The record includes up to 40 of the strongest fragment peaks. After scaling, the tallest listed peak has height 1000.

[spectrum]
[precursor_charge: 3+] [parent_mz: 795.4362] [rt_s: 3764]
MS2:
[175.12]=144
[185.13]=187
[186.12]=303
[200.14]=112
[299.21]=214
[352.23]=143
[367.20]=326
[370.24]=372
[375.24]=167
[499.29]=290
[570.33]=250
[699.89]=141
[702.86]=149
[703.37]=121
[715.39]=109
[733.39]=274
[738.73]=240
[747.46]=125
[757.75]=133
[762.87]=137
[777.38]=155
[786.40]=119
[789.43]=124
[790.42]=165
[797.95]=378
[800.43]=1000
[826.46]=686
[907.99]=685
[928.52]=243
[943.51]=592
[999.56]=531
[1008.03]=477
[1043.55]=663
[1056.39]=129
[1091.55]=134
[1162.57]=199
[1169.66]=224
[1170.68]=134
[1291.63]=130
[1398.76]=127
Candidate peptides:
#1 LGKAEAYGPVTQGIAKPVNDLSR: very strong
PTMs: none
Theoretical neutral mass: 2383.2860 Da
Mass error: +0.3 ppm
Share of listed intensity explained: 84%
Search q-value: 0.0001
Precursor neutral mass: 2383.287 Da
Peak annotations:
* 175.12 = y1+
* 185.13 = internal IA
* 186.12 = internal GK
* 200.14 = internal KA
* 299.21 = b3+
* 352.23 = b4-H2O+
* 367.20 = b7++
* 370.24 = b4+
* 375.24 = y3+
* 499.29 = b5+
* 570.33 = b6+
* 699.89 = y13++
* 703.37 = y6+
* 733.39 = b7+
* 738.73 = y21+++
* 757.75 = y22+++
* 789.43 = prec-H2O+++
* 797.95 = y15++
* 800.43 = y7+
* 826.46 = y16++
* 907.99 = y17++
* 928.52 = y8+
* 943.51 = y18++
* 999.56 = y9+
* 1008.03 = y19++
* 1043.55 = y20++
* 1169.66 = y11+
* 1398.76 = y13+

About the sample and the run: Proteolysis was carried out with trypsin.